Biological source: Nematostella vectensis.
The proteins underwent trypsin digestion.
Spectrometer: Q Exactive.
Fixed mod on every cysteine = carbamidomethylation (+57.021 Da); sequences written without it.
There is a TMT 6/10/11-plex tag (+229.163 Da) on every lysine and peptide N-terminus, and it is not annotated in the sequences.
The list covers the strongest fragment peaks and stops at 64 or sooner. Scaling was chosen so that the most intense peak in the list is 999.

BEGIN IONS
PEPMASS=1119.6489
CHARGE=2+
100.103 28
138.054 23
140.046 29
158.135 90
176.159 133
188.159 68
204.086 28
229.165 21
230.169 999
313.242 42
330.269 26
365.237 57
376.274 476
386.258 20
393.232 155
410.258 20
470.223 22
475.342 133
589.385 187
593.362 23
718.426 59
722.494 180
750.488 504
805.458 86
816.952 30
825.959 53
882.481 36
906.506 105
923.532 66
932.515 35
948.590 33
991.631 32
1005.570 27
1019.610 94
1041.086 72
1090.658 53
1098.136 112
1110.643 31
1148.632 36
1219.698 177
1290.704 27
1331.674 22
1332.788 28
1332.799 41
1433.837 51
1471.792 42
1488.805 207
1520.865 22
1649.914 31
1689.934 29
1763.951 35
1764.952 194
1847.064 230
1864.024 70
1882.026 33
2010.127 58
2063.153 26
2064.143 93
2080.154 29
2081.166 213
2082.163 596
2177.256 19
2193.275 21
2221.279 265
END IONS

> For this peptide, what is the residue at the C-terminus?
Lysine, symbol K.

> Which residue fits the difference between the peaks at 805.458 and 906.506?
The observed gap, 101.048, agrees with the residue mass of threonine (T), 101.048.

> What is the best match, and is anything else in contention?
YKPTAAEITSENVK - near certain

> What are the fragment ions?
tag ion	230.169
a(1)	365.237
y(1)	376.274
b(1)	393.232
int PTAAE	470.223
y(2)	475.342
y(3)	589.385
y(4)	718.426
a(2)	722.494
b(2)	750.488
y(5)	805.458
b(11)-NH3++	816.952
b(12)++	882.481
y(6)	906.506
y(13)++	923.532
b(4)	948.590
b(6)	1090.658
precursor-H2O++	1110.643
y(8)	1148.632
b(7)	1219.698
y(10)	1290.704
b(8)	1332.788
b(9)	1433.837
y(12)	1488.805
b(10)	1520.865
b(11)	1649.914
b(12)	1763.951

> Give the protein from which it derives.
Protein disulfide-isomerase (NEMVEDRAFT_v1g118540, A7SHH5), residues 324 to 337.